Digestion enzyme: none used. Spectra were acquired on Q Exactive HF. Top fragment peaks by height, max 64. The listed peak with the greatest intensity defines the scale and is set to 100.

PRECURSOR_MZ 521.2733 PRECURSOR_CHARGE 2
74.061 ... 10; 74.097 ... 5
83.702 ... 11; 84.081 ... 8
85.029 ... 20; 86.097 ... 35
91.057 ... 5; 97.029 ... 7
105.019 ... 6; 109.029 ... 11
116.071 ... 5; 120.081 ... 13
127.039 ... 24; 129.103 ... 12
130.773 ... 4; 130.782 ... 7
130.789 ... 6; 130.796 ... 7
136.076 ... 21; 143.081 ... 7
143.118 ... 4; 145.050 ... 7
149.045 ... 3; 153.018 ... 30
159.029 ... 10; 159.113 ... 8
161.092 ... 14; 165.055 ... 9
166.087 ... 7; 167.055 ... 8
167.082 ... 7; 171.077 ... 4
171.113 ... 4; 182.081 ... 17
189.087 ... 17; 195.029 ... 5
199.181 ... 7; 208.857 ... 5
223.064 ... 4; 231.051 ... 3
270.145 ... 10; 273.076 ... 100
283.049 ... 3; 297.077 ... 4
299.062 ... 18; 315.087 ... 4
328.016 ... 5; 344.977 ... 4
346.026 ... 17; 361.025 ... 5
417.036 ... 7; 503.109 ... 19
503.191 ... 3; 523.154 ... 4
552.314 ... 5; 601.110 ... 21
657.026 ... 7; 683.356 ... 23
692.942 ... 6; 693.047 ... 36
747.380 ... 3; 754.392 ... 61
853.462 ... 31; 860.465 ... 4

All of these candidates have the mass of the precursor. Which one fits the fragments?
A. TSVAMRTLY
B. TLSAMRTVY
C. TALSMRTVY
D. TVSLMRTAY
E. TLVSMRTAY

Result: A, TSVAMRTLY.

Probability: 99%
Matched peaks:
| m/z | ion |
|---|---|
| 182.081 | y1 |
| 552.314 | y4 |
| 683.356 | y5 |
| 754.392 | y6 |
| 853.462 | y7 |
| 189.087 | b2 |
| 747.380 | b7 |
| 860.465 | b8 |
| 171.077 | b2-H2O |
| 270.145 | b3-H2O |
| 74.061 | a1 |
| 161.092 | a2 |
| 86.097 | imm. L/I |
| 136.076 | imm. Y |